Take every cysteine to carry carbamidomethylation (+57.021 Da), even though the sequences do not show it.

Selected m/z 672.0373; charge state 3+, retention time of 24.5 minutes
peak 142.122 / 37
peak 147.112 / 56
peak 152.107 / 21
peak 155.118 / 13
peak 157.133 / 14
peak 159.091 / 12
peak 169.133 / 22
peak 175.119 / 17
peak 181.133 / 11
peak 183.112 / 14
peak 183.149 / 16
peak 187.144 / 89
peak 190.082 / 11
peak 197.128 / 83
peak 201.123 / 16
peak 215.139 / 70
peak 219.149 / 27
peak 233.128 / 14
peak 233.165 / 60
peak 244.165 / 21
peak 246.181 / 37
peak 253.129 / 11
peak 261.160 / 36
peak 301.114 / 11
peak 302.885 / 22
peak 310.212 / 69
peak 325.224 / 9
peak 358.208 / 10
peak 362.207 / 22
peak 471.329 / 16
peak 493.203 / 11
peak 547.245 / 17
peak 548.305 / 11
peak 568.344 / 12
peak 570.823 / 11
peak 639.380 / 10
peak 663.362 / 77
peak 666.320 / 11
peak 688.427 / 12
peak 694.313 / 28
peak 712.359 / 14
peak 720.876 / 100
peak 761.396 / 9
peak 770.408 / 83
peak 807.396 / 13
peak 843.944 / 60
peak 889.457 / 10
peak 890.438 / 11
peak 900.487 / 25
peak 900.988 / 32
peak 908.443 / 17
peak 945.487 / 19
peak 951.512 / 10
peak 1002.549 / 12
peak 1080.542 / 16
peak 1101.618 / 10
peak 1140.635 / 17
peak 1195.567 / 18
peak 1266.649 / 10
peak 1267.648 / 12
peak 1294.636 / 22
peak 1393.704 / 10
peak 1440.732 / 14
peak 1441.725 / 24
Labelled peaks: y1 +K at 147.112, y2 +V at 246.181, y5 +SSQ at 548.305, y10 at 1140.635, y10 2+ at 570.823, y12 2+ +GQ at 663.362, y13 +N(deam) at 1440.732, y13 2+ at 720.876, y14 2+ +V at 770.408, y15 2+ +F at 843.944, y16 2+ +L at 900.487, b2 +LT at 215.139, y13-NH3 2+ at 712.359, b2-H2O at 197.128, b3-H2O at 310.212, a2 at 187.144, LF-CO internal at 233.165, LF internal at 261.160, N(deam)GQ internal at 301.114, TLF internal at 362.207, y16 2+ isotope at 900.988, y13 isotope at 1441.725
Rank 1: LTLFVN(deam)GQPRPLESSQVK
How sure: very high, 99%
PTMs: deamidation on N6
Cleavages seen: 9 of 17
Protein match: TFG protein (Tfg, Q9Z1A1)
Protein positions: 86-103
Protein's organism: Mus musculus
Observed mass: 2013.090 Da
Order not fixed by the main ion series: L1-T2, G7-Q8, P9-E13, S14-Q16

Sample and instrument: The sample derives from Mus musculus. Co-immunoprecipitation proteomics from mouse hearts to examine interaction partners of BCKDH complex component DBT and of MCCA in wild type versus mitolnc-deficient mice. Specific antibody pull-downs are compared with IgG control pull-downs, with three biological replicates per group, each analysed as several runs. Conditions of this sample: genotype: wild type; treatment: IgG control pull-down. The proteins had been digested by trypsin. Instrument used: Q Exactive. Fragmentation used: HCD.